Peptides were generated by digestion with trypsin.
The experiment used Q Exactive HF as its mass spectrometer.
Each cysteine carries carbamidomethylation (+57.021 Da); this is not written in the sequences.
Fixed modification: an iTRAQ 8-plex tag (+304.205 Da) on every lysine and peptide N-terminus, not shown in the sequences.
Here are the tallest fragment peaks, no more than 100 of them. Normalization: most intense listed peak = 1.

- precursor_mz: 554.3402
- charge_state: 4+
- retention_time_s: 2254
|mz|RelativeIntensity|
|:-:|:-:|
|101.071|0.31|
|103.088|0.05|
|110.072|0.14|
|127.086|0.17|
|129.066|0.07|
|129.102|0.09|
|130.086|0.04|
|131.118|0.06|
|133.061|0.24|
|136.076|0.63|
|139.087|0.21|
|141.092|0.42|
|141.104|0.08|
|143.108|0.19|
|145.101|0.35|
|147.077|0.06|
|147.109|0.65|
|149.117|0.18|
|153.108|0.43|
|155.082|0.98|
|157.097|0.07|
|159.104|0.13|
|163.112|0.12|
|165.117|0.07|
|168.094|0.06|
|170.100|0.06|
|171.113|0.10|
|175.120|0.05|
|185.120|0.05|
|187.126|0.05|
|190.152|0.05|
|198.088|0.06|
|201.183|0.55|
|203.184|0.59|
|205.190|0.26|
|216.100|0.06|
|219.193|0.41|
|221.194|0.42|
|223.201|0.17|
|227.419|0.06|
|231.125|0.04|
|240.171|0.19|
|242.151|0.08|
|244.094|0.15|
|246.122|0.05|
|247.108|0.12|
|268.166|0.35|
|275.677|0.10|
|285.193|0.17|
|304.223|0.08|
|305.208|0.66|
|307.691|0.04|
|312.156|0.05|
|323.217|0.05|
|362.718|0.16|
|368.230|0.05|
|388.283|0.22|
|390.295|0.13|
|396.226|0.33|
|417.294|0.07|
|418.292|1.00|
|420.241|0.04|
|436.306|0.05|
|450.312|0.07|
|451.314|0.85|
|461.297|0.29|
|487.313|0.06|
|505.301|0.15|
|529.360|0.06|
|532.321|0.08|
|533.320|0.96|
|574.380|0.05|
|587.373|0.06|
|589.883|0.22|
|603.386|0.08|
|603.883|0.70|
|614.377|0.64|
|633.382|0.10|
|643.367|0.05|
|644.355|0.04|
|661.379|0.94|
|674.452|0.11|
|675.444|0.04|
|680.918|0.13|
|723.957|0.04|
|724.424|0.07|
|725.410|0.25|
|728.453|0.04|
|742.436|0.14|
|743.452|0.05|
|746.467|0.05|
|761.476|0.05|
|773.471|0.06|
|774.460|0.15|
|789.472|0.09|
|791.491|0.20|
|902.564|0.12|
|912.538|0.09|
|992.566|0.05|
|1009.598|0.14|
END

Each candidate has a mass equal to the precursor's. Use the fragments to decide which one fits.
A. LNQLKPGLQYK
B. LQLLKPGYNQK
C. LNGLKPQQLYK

Answer: A
b and y ions matched to peaks: 10 for A, 3 for B and 4 for C.

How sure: 0.90
Peak labels: 101.07 = imm Q, 136.08 = imm Y, 305.21 = intact tag, 307.69 = y(2)^2, 390.30 = a(1), 418.29 = b(1), 451.31 = y(1), 505.30 = y(6)^2, 587.37 = internal KPG, 603.39 = b(5)^2, 614.38 = y(2), 643.37 = b(3)-NH3, 724.42 = y(3)-H2O, 725.41 = y(3)-NH3, 728.45 = b(8)-NH3^2, 742.44 = y(3), 773.47 = b(4), 912.54 = y(5), 992.57 = y(6)-NH3, 1009.60 = y(6)